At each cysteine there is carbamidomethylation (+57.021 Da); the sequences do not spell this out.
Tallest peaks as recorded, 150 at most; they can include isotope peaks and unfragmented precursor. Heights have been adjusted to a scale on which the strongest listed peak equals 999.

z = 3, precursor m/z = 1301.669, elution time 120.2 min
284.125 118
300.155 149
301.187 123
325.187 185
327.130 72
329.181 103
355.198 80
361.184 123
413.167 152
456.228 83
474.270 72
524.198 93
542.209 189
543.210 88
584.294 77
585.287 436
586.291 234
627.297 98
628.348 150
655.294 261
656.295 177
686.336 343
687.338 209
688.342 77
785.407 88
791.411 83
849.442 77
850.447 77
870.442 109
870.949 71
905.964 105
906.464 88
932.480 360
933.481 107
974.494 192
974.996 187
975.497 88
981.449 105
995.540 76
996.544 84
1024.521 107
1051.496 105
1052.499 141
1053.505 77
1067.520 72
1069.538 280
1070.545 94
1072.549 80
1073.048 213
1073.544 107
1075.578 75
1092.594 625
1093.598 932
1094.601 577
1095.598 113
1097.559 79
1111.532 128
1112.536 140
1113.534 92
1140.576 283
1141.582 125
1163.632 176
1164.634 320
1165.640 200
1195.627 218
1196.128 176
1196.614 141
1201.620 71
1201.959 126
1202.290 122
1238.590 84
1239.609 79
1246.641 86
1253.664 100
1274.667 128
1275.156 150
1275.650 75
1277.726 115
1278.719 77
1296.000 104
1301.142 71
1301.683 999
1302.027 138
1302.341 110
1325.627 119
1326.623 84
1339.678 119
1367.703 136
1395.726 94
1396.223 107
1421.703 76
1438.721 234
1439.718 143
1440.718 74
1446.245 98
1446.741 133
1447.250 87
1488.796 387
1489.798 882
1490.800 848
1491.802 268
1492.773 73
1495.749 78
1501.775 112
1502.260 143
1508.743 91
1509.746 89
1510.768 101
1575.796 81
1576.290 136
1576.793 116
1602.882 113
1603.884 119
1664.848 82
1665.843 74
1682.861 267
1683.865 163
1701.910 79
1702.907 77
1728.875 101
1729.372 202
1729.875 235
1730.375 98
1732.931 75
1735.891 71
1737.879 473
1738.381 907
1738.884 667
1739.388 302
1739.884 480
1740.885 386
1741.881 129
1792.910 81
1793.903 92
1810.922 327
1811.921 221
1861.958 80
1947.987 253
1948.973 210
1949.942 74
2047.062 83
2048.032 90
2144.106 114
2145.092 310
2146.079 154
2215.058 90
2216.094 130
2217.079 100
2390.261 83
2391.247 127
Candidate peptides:
  DAIKPNLMQTLEGTPVFVHAGPFANIAHGNSSIIADR via the M+1 peak, 0.70
  DAIKPN[Deamidated]LMQTLEGTPVFVHAGPFANIAHGNSSIIADR, 0.10
Precursor neutral mass: 3901.985 Da (M+1 peak)
Annotation, assuming the first: 300.155 [b3] | 325.187 [int(PNL)] | 329.181 [y6-NH3++] | 355.198 [int(GTPV)] | 361.184 [y3] | 456.228 [int(PNLM)] | 474.270 [y4] | 870.442 [y17++] | 870.949 [y17++ 13C] | 905.964 [y18++] | 906.464 [y18++ 13C] | 932.480 [y9] | 933.481 [y9 13C] | 974.494 [y19++] | 974.996 [y19++ 13C] | 975.497 [y19++ 13C2] | 1069.538 [y10] | 1070.545 [y10 13C] | 1097.559 [y21++] | 1140.576 [y11] | 1141.582 [y11 13C] | 1195.627 [y23++] | 1196.128 [y23++ 13C] | 1201.620 [y34+++] | 1201.959 [y34+++ 13C] | 1202.290 [y34+++ 13C2] | 1253.664 [y12] | 1274.667 [y25++] | 1367.703 [y13] | 1395.726 [y27++] | 1396.223 [y27++ 13C] | 1421.703 [y14-NH3] | 1446.245 [y28++] | 1446.741 [y28++ 13C] | 1447.250 [y28++ 13C2] | 1495.749 [b14-NH3] | 1501.775 [y29-NH3++] | 1575.796 [y30++] | 1576.290 [y30++ 13C] | 1576.793 [y30++ 13C2] | 1664.848 [y16-H2O] | 1665.843 [y16-H2O 13C] | 1682.861 [y16] | 1683.865 [y16 13C] | 1728.875 [y33-H2O++] | 1729.372 [y33-H2O++ 13C] | 1729.875 [y33-H2O++ 13C2] | 1730.375 [y33-H2O++ 13C3] | 1737.879 [y33++] | 1738.381 [y33++ 13C] | 1738.884 [y33++ 13C2] | 1739.388 [y33++ 13C3] | 1792.910 [y18-H2O] | 1793.903 [y18-H2O 13C] | 1810.922 [y18] | 1811.921 [y18 13C] | 1947.987 [y19] | 2047.062 [y20] | 2390.261 [y23] | 2391.247 [y23 13C]

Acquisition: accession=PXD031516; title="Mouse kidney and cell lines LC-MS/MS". The biological source of the sample is Mus musculus. Sample conditions: genotype: wild type. The digest was prepared with trypsin. Fragmented using HCD.